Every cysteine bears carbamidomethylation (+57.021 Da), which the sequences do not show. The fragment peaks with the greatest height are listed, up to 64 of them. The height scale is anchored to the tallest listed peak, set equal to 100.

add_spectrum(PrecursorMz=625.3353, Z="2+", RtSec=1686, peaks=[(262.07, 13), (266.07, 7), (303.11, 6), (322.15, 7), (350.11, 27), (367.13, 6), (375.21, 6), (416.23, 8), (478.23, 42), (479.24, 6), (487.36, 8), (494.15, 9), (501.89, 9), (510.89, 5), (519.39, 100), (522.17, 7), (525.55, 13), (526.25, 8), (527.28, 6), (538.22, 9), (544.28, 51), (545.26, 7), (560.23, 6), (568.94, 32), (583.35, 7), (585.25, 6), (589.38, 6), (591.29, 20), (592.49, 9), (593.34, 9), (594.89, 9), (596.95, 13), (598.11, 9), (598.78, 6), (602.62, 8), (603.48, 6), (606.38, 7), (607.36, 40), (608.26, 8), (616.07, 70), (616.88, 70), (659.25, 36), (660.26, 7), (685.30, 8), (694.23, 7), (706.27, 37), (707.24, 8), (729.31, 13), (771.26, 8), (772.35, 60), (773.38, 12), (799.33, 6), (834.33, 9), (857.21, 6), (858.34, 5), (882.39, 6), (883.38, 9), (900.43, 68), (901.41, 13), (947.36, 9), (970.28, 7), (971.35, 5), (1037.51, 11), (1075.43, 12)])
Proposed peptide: (+42.01)-AVHQIDQLQR 0.85 or anything else 0.15
Monoisotopic mass: 1248.6575 Da | Precursor error: -1.1 ppm | Share of listed intensity explained: 65% | Precursor neutral mass: 1248.656 Da
Identified fragments: 303.11 (y2) | 322.15 (a3) | 350.11 (b3) | 416.23 (y3) | 478.23 (b4) | 479.24 (b4 isotope) | 519.39 (y8++) | 526.25 (y4-H2O) | 538.22 (b9++) | 544.28 (y4) | 545.26 (y4 isotope) | 568.94 (y9++) | 591.29 (b5) | 616.07 (precursor-H2O++) | 659.25 (y5) | 660.26 (y5 isotope) | 706.27 (b6) | 707.24 (b6 isotope) | 772.35 (y6) | 773.38 (y6 isotope) | 834.33 (b7) | 882.39 (y7-H2O) | 883.38 (y7-NH3) | 900.43 (y7) | 901.41 (y7 isotope) | 947.36 (b8) | 1037.51 (y8) | 1075.43 (b9)

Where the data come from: Sample conditions: run type: standard; material: synthetic tryptic peptide pool. The spectra come from Orbitrap Fusion ETD, and fragmentation was by CID. MS2 resolution: low (0.5 m/z tolerance). Material: synthetic peptides.